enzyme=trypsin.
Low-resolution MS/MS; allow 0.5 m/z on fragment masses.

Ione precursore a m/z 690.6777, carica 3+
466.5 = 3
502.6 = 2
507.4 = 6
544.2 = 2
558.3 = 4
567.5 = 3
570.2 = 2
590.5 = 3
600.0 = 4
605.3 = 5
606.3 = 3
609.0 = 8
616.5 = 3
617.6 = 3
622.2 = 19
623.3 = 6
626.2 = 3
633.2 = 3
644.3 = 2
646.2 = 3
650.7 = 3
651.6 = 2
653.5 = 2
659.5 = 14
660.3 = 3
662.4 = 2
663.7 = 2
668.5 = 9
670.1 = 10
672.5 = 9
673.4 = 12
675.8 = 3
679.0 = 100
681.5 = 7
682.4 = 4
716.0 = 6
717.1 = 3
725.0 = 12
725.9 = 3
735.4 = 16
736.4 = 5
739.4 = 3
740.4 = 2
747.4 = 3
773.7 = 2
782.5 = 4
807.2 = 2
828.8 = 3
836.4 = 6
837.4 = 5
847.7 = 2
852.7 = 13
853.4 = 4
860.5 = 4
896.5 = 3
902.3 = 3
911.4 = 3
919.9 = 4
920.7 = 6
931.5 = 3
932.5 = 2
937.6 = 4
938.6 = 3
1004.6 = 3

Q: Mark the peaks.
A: y(4) = 507.4; y(5) = 622.2; y(6) = 735.4; y(7) = 836.4; y(8) = 937.6; b(6) = 747.4; b(7) = 860.5; b(8) = 931.5; b(12)^2 = 668.5; b(13)^2 = 725.0; b(11)-H2O^2 = 609.0; b(12)-H2O^2 = 659.5; y(5) isotope = 623.3; y(6) isotope = 736.4; b(8) isotope = 932.5; y(8) isotope = 938.6

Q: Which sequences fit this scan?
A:
1) DKDPQYLATTTTIDFQGR, 99%

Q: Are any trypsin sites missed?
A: The peptide has 1, after K2.

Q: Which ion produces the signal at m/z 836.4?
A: The peak at m/z 836.4 is assigned to y(7), which represents the last 7 residues (TIDFQGR), charge 1+.

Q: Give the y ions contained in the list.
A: y4, y5, y6, y7 and y8.